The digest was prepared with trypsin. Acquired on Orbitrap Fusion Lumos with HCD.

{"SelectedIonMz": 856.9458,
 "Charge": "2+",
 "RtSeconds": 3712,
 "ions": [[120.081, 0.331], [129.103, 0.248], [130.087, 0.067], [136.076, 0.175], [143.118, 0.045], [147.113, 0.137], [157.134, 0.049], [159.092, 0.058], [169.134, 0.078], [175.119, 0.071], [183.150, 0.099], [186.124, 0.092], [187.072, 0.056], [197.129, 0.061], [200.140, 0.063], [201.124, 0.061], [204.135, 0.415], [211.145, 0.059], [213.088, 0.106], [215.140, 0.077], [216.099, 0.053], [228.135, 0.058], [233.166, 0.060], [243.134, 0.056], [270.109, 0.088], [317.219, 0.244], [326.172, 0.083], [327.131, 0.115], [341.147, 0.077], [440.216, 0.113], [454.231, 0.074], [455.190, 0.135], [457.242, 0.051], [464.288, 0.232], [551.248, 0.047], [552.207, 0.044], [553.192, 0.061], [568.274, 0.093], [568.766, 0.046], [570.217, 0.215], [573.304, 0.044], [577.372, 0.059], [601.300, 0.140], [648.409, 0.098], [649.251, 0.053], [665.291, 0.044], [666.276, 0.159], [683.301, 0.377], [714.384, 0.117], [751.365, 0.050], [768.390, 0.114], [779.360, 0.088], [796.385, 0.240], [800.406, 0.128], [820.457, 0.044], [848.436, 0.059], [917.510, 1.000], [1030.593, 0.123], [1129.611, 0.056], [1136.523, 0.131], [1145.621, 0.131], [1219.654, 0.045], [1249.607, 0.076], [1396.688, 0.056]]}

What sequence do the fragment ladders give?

The precursor at m/z 856.9458, charge 2+, has a neutral mass of 1711.877 Da.

y series, read from the C-terminus, starting from water plus a proton (19.018):
y1 147.113: +128.095 = K
y2 204.135: +57.022 = G
y3 317.219: +113.084 = L/I
y4 464.288: +147.069 = F
y5 577.372: +113.084 = L/I
y6 648.409: +71.037 = A
y8 820.457: +172.048 = maybe D + G; order not shown
y9 917.510: +97.053 = P
y10 1030.593: +113.083 = L/I
y11 1145.621: +115.028 = D
MH+ exceeds the last y ion by 567.26, corresponding to a gap (residues unknown)

b series, read from the N-terminus, beginning at a proton (1.007):
b2 211.145: +210.138 = maybe L/I + P; order not shown
b3 326.172: +115.027 = D
b4 440.216: +114.044 = N
b5 568.274: +128.058 = Q
b6 683.301: +115.027 = D
b7 796.385: +113.084 = L/I
b(n) 1136.523: +340.138 = a gap (residues unknown)
b(n) 1249.607: +113.084 = L/I
b(n) 1396.688: +147.081 = F
The whole peptide (MH+ - H2O) lies 298.19 above the last b ion, matching a gap (residues unknown)

Sequence with mass gaps: [gap 210.138]DNQDLP[gap 172.048]ALFLGK. Leu and Ile weigh the same, so both are written L.

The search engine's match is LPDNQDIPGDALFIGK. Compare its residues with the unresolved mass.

210.138: LP, 210.137 by calculation
172.048: GD, 172.048 by calculation
The whole peptide comes to 1711.878 Da, against 1711.877 measured.

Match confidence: very high, 99%
Marked peaks: 147.113 (y1); 204.135 (y2); 317.219 (y3); 464.288 (y4); 577.372 (y5); 648.409 (y6); 820.457 (y8); 917.510 (y9); 1030.593 (y10); 1145.621 (y11); 800.406 (y15++); 211.145 (b2); 326.172 (b3); 440.216 (b4); 568.274 (b5); 683.301 (b6); 796.385 (b7); 1136.523 (b11); 1249.607 (b12); 1396.688 (b13); 129.103 (y1-H2O); 130.087 (y1-NH3); 186.124 (y2-H2O); 551.248 (b5-NH3); 665.291 (b6-H2O); 666.276 (b6-NH3); 779.360 (b7-NH3); 183.150 (a2); 768.390 (a7); 848.436 (p-NH3++); 187.072 (internal-DA); 213.088 (internal-PD); 270.109 (internal-PGD); 327.131 (internal-PDN); 341.147 (internal-PGDA); 454.231 (internal-QDIP); 455.190 (internal-PDNQ); 570.217 (internal-PDNQD); 601.300 (internal-PGDALF); 120.081 (immonium F)